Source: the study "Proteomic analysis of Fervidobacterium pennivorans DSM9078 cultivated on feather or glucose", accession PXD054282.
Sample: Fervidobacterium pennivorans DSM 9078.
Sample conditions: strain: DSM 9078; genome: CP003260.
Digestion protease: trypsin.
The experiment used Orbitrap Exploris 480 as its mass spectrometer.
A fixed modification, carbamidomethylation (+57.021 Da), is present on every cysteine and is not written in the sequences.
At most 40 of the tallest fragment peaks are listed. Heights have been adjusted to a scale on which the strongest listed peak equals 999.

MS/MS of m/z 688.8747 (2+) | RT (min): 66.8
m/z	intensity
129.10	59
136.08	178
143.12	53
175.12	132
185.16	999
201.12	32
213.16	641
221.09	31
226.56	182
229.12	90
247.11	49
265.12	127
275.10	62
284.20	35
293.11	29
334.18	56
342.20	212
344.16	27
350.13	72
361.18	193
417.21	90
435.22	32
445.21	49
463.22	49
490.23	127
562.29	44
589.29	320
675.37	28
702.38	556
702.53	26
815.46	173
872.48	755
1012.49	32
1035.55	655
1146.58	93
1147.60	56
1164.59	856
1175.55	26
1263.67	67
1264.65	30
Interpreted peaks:
y1+ +R: 175.12
y3+ +GE: 361.18
y4+ +E: 490.23
y5+ +V: 589.29
y6+ +I: 702.38
y7+ +I: 815.46
y8+ +G: 872.48
y9+ +Y: 1035.55
y10+ +E: 1164.59
y11+ +V: 1263.67
b2+ +LV: 213.16
b3+ +E: 342.20
b5+ +YG: 562.29
b6+ +I: 675.37
y3-NH3+: 344.16
y10-H2O+: 1146.58
a2+: 185.16
internal VE-CO: 201.12
internal YG: 221.09
internal VE: 229.12
internal EY-CO: 265.12
internal EY-H2O: 275.10
internal GII: 284.20
internal EY: 293.11
internal YGI: 334.18
internal EYG: 350.13
internal EYGI: 463.22
Y immonium: 136.08
Putative peptide: LVEYGIIVEGER, 99%
PTMs: none | Elemental formula: C62H101N15O20 | Theoretical neutral mass: 1375.7347 Da | Mass error: +0.1 ppm | Matched intensity: 91% | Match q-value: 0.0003 | Protein's organism: Fervidobacterium pennivorans | Stretches of unproven order: G10-E11